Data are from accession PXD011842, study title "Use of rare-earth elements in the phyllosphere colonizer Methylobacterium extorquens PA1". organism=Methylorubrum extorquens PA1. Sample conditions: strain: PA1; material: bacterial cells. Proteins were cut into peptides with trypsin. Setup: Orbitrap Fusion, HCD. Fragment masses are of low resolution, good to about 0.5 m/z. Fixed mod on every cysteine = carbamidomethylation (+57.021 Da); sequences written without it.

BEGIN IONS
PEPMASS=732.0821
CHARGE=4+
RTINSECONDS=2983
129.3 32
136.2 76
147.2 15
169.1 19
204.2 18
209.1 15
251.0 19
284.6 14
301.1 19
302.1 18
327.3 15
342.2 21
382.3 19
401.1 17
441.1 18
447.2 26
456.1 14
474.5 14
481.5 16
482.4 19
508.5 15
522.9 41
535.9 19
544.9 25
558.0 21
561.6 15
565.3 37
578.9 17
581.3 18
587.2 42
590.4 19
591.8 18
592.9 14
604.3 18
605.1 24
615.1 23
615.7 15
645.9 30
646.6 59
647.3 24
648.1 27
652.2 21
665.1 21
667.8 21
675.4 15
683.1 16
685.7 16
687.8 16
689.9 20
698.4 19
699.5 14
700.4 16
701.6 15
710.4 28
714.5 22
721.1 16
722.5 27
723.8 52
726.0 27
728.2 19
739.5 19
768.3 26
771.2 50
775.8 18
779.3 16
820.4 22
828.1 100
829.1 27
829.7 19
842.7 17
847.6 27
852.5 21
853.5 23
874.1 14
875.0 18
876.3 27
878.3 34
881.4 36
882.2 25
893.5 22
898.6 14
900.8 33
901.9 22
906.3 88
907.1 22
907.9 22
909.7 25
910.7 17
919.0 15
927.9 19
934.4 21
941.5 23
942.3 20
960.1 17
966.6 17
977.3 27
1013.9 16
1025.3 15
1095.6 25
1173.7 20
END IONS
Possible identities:
1. TPHDEWDYAGVNVM[+15.9949]M[+15.9949]LSEQKDKDGK: 99%
Mods: oxidation on M14 and oxidation on M15; Precursor mass error: +1.2 ppm; Intensity explained: 22%; Measured neutral mass: 2924.299 Da; Stretches of unproven order: T1-D7, V13-D21, K22-D23
Peaks accounted for: y1 147.2; y2 204.2; y4 447.2; y13++ 771.2; y14++ 828.1; y16++ 906.3; y17++ 941.5; b7 881.4; b8++ 522.9; b10++ 587.2; y20++ or b20-H2O++ 1173.7; Imm-Y 136.2